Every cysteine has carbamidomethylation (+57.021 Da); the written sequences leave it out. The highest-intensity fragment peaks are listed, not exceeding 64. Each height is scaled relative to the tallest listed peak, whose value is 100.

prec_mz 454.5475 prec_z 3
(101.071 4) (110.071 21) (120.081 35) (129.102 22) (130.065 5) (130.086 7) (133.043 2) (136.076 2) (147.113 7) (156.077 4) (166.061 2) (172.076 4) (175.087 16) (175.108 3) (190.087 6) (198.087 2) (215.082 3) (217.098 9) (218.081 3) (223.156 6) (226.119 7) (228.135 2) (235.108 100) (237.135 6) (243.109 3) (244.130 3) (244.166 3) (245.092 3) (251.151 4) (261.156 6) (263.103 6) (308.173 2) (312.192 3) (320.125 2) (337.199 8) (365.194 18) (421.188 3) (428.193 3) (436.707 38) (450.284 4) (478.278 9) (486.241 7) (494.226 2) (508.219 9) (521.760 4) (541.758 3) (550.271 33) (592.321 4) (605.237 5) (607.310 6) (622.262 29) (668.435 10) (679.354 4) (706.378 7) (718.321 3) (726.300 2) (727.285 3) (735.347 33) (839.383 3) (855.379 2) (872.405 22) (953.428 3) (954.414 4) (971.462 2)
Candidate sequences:
1. DFGAVHINSCNK, 99%
Modified residues: only the fixed ones
Elemental formula: C57H88N18O19S
Calculated mass: 1360.6194 Da
Precursor error: +0.9 ppm
Share of listed intensity explained: 75%
Measured neutral mass: 1360.621 Da
Order taken from the database: D1-F2
Ion assignments: [(110.071, "imm H"), (120.081, "imm F"), (129.102, "y1-H2O"), (130.086, "y1-NH3"), (133.043, "imm C(cam)"), (147.113, "y1"), (223.156, "HI-CO internal"), (228.135, "IN internal"), (235.108, "a2"), (237.135, "VH internal"), (244.130, "y2-NH3"), (245.092, "b2-H2O"), (251.151, "HI internal"), (261.156, "y2"), (263.103, "b2"), (308.173, "AVH internal"), (320.125, "b3"), (365.194, "HIN internal"), (421.188, "y3"), (428.193, "y7-NH3 2+"), (436.707, "y7 2+"), (486.241, "y8 2+"), (508.219, "y4"), (521.760, "y9 2+"), (541.758, "y10-NH3 2+"), (550.271, "y10 2+"), (605.237, "y5-NH3"), (622.262, "y5"), (718.321, "y6-NH3"), (735.347, "y6"), (855.379, "y7-NH3"), (872.405, "y7")]

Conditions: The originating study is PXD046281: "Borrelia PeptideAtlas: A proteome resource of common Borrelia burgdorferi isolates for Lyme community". Material from Borreliella burgdorferi was analysed. Conditions of this sample: run type: fraction series; strain: B31-5A4; extract: total proteome, high pH reversed-phase fractionation; fraction: fraction 1.